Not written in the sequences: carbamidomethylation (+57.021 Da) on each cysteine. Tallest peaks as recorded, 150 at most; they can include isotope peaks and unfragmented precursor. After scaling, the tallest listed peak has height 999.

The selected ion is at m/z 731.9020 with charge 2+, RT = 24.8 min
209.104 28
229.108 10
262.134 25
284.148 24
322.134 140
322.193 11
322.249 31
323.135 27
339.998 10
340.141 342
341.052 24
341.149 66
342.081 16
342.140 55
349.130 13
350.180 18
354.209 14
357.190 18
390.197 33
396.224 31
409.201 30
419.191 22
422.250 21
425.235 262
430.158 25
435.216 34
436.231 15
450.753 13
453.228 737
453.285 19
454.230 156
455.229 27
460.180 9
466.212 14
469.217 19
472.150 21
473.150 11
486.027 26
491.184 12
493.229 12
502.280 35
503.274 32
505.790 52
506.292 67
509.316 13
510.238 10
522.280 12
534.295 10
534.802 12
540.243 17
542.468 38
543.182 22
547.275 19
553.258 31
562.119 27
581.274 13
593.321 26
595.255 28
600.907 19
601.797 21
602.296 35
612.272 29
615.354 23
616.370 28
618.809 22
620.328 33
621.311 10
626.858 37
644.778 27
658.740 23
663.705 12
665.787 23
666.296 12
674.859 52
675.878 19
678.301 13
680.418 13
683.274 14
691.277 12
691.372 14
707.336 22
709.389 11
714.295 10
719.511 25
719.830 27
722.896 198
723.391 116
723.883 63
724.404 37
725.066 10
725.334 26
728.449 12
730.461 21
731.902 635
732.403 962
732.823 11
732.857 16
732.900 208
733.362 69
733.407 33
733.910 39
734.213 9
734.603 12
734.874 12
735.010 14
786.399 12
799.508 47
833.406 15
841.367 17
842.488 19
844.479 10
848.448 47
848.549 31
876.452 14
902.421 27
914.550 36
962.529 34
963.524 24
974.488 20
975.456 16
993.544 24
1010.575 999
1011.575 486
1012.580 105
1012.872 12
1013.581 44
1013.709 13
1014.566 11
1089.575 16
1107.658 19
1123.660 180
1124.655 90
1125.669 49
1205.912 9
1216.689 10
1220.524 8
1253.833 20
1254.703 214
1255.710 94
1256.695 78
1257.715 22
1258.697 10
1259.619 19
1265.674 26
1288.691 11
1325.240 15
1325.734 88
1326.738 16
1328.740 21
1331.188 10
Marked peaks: 209.104 [b2+], 322.134 [b3-H2O+], 323.135 [b3-H2O+ 13C], 340.141 [b3+], 357.190 [y3-NH3+], 396.224 [internal LPAN], 425.235 [a4+], 435.216 [b4-H2O+], 453.228 [b4+], 454.230 [b4+ 13C], 455.229 [b4+ 13C2], 502.280 [y4+], 505.790 [y9++], 593.321 [a6+], 615.354 [y5+], 621.311 [b6+], 722.896 [parent-H2O++], 723.391 [parent-H2O++ 13C], 728.449 [y6+], 731.902 [parent++], 732.403 [parent++ 13C], 732.900 [parent++ 13C2], 733.407 [parent++ 13C3], 842.488 [y7+], 848.448 [b8+], 993.544 [y9-NH3+], 1010.575 [y9+], 1011.575 [y9+ 13C], 1012.580 [y9+ 13C2], 1013.581 [y9+ 13C3], 1089.575 [b10+], 1123.660 [y10+], 1124.655 [y10+ 13C], 1254.703 [y11+], 1255.710 [y11+ 13C], 1288.691 [b12+], 1325.734 [y12+], 1326.738 [y12+ 13C]
Putative peptide: HAMLPANLIQAQR
Confidence: 0.99
Calculated mass: 1461.7875 Da
Order taken from the database: P5-A6, A11-Q12

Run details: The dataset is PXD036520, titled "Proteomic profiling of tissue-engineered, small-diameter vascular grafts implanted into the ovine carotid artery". Material from Ovis aries was analysed. Cleavage enzyme: trypsin. For these measurements the instrument was timsTOF Pro.